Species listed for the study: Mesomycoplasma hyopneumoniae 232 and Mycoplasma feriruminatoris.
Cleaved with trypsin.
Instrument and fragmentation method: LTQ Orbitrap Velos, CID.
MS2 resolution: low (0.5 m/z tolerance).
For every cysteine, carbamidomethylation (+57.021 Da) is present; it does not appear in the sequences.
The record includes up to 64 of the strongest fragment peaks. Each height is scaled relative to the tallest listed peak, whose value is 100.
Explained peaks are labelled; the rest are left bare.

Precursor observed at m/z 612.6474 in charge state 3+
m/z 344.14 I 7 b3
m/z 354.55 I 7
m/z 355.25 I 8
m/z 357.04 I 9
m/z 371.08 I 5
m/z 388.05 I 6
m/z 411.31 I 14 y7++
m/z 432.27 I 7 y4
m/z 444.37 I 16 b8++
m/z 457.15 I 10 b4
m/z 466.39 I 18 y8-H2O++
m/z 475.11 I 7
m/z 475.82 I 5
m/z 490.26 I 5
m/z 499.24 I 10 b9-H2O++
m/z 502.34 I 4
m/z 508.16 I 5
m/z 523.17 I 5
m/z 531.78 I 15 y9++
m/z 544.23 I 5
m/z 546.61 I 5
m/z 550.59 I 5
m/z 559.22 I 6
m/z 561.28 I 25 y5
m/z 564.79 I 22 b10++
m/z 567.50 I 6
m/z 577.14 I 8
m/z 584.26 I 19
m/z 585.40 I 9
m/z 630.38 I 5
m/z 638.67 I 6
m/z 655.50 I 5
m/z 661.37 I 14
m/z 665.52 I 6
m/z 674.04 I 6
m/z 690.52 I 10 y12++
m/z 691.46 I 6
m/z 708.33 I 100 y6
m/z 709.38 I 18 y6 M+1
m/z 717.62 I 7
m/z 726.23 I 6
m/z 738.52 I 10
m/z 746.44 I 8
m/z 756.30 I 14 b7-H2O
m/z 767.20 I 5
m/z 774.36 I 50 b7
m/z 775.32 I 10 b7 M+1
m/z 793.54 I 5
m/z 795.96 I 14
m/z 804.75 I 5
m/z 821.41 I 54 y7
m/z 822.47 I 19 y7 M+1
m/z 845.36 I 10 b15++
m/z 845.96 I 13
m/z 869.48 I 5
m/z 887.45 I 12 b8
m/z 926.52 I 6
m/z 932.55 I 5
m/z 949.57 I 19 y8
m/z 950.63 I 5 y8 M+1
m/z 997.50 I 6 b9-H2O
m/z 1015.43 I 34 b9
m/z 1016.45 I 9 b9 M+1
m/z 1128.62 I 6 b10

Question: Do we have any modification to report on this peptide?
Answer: No, none.

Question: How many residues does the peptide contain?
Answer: 16 residues in total.

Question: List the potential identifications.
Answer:
* VEDISTEIQIFEEGVK, very high

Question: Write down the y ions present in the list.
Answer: y4, y5, y6, y7, y8, y9 and y12.

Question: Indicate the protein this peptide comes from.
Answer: Phosphoenolpyruvate-protein phosphotransferase (ptsI, Q600I5, Mesomycoplasma hyopneumoniae), residues 38 to 53.

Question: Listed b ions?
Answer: b3, b4, b7, b8, b9, b10 and b15.